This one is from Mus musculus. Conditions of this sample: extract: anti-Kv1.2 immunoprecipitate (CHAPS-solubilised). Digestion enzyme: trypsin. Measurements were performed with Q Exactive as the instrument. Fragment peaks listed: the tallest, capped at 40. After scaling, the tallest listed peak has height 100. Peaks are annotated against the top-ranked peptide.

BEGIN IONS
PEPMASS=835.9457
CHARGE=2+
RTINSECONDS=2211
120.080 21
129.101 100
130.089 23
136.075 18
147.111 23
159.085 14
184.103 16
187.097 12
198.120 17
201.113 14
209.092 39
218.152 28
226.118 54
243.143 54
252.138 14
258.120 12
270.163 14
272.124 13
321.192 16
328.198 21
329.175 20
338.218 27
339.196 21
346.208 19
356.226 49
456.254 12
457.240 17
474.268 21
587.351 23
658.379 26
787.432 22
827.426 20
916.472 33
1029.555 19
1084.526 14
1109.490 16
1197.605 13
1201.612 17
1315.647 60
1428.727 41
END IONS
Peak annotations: y1 +K = 147.11, y2 +A = 218.15, y3 +Q = 346.21, y4 +Q = 474.27, y5 +L = 587.35, y6 +A = 658.38, y7 +E = 787.43, y8 +E = 916.47, y9 +L = 1029.56, y10 +D[+57.0215] = 1201.61, y11 +N = 1315.65, y12 +L = 1428.73, b2 +NK = 243.14, b3 +L = 356.23, b9 = 1084.53, b10 +L = 1197.61, y1-H2O = 129.10, y1-NH3 = 130.09, y3-H2O = 328.20, y4-H2O = 456.25, y4-NH3 = 457.24, b2-NH3 = 226.12, b3-H2O = 338.22, b3-NH3 = 339.20, p-NH3^2 = 827.43
Best hit: NKLND[+57.0215]LEEALQQAK - fairly confident
Mods: carbamidomethylation on D5
Chemical formula: C70H119N21O26
Calculated monoisotopic mass: 1669.8635 Da
Error: +8.0 ppm
Bonds covered: 12 of 13
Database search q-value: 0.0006
Taxon: Homo sapiens
Measured neutral mass: 1669.877 Da